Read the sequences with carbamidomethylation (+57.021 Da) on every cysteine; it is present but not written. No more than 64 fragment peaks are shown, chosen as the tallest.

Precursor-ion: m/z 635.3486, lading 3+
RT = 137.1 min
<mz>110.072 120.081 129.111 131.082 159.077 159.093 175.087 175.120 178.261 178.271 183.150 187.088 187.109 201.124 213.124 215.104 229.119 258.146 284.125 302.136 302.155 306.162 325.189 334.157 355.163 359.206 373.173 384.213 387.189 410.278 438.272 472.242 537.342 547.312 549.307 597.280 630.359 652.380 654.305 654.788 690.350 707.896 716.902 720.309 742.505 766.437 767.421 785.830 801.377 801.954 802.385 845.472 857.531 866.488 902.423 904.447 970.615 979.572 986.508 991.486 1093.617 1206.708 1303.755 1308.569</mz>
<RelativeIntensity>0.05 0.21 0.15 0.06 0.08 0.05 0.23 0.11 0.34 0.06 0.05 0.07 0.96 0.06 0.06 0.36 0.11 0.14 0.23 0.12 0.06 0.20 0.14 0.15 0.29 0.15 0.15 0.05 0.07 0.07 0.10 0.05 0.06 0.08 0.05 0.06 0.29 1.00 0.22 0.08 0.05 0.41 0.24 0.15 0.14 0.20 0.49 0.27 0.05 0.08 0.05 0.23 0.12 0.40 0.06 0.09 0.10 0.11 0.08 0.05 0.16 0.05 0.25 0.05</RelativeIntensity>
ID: DVSAVEPLNIVHGTLPSR, probability 99%
Modified residues: none; Elemental formula: C83H138N24O27; Mass error: +4.0 ppm; Bonds covered: 13 of 17; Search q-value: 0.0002; Source protein: Ribonuclease R (rnr, Q2K9Q0); Stretches of unproven order: D1-V2, G13-L15, P16-S17
Fragment matches:
ion	m/z
imm. H	110.072
int(SA-CO)	131.082
int(SA)	159.077
y1	175.120
a2	187.109
int(VE-CO)	201.124
b2	215.104
int(VE)	229.119
int(VSA)	258.146
b3-H2O	284.125
b3	302.136
int(PLN)	325.189
b4-H2O	355.163
y3	359.206
b4	373.173
y7^2+	384.213
int(SAVE)	387.189
int(PLNI)	438.272
b5	472.242
int(PLNIV)	537.342
y10^2+	547.312
y6	630.359
y12^2+	652.380
y13-H2O^2+	707.896
y13^2+	716.902
y14^2+	766.437
y7	767.421
y15^2+	801.954
y16^2+	845.472
y8	866.488
y9	979.572
y10	1093.617
y11	1206.708
y12	1303.755
Probably mixed in: FWMMDDSSHIGMQYR/3 at m/z 635.27, with b2 334.157, y4 597.280, y5 654.305, y7 904.447, y8 991.486, y11 1308.569

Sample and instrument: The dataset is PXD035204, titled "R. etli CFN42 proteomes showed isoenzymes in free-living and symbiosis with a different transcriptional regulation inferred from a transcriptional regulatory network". Material from Rhizobium etli CFN 42 was analysed. Conditions of this sample: strain: CFN42; material: bacteroids from root nodules; setting: symbiosis with Phaseolus vulgaris; time: 18 days post-inoculation. Protease for the digest: trypsin. Fragmentation by HCD; spectra measured on LTQ.